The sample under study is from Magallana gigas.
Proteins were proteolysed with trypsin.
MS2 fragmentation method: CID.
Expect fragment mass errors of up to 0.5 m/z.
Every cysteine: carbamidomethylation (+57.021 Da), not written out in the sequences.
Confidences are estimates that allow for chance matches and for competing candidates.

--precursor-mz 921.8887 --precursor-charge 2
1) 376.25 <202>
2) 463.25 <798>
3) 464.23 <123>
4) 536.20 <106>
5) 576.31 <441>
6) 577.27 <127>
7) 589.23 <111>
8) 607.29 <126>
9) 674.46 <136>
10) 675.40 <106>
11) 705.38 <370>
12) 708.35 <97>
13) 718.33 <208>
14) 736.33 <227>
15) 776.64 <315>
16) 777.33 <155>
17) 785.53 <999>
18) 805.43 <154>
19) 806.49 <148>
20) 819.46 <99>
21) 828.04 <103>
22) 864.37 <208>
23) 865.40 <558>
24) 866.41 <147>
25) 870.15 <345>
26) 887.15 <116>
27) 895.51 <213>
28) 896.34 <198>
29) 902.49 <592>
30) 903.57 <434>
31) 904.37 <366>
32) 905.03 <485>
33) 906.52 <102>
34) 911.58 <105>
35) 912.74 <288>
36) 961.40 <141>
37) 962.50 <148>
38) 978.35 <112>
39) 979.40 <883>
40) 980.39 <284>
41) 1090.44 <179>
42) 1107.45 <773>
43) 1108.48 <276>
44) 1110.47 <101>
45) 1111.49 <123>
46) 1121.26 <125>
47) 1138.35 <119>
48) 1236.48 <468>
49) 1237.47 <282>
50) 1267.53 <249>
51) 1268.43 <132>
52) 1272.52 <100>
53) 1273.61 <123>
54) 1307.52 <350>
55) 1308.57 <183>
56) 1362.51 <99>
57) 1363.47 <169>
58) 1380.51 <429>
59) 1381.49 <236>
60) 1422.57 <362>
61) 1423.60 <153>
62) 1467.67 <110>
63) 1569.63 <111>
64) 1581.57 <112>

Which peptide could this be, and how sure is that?
SWFDAEQNCELSNSR
ID confidence: 99%

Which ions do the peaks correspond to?
y3 376.25, y4 463.25, y4 M+1 464.23, b4 536.20, y5 576.31, y5 M+1 577.27, b5-H2O 589.23, b5 607.29, y6 705.38, a6 708.35, b6-H2O 718.33, b6 736.33, y13(2+) 785.53, b7 864.37, y7 865.40, y7 M+1 866.41, parent-H2O(2+) 912.74, b8-NH3 or y8-H2O 961.40, b8 978.35, y8 979.40, y8 M+1 980.39, y9-NH3 1090.44, y9 1107.45, y9 M+1 1108.48, b9 1138.35, y10 1236.48, y10 M+1 1237.47, b10 1267.53, b10 M+1 1268.43, y11 1307.52, y11 M+1 1308.57, b11-H2O 1362.51, b11-NH3 1363.47, b11 1380.51, b11 M+1 1381.49, y12 1422.57, y12 M+1 1423.60, b12 1467.67, y13 1569.63, b13 1581.57

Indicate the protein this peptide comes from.
WSC domain-containing protein (A0A8W8NJY1), residues 311 to 325; it is shared, with other genes numbering 2.

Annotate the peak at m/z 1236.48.
What appears at m/z 1236.48 is y10, namely the last 10 residues (EQNCELSNSR), charge 1+.